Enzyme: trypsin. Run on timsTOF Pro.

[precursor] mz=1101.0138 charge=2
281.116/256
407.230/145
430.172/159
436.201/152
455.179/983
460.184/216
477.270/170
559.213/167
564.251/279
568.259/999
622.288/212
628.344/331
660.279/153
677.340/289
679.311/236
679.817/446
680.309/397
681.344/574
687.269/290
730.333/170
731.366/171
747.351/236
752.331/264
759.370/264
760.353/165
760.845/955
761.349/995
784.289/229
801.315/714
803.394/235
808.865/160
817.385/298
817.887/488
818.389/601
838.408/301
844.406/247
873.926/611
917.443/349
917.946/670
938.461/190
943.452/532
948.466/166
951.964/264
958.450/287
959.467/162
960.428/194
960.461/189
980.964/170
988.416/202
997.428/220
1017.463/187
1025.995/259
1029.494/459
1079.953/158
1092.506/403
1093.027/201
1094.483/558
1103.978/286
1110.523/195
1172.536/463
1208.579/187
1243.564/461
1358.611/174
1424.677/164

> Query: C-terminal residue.
Aspartate, D.

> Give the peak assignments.
y2 (281.116), y4 (455.179), b4 (460.184), internal YLLS (477.270), y5 (568.259), b11++ (622.288), b12++ (679.311), y6 (681.344), b6 (730.333), b13-NH3++ (752.331), b13++ (760.845), b13++ 13C (761.349), b14-NH3++ (808.865), b14++ (817.385), b14++ 13C (817.887), b14++ 13C2 (818.389), y7 (844.406), b15++ (873.926), b16++ (917.443), b16++ 13C (917.946), b17-H2O++ (951.964), y8 (958.450), b8 (988.416), b18-NH3++ (1025.995), y9 (1029.494), p-NH3++ (1092.506), b10 (1172.536), b11 (1243.564)

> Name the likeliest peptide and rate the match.
LAC[Carbamidomethyl]DRNEELAANYLLSSFD
How sure: 0.99

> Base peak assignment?
For m/z 568.259, the assignment is y5: the last 5 residues (LSSFD), charge 1+.

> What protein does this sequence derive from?
UV excision repair protein RAD23 (EDS130_LOCUS26414, A0A814XUU5, Adineta ricciae), residues 372 to 390 (shared; other genes: 9).

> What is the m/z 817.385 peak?
At m/z 817.385 the ion is b14++, which denotes the first 14 residues (LACDRNEELAANYL), charge 2+.

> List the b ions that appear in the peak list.
b4, b6, b8, b10, b11, b12, b13, b14, b15 and b16.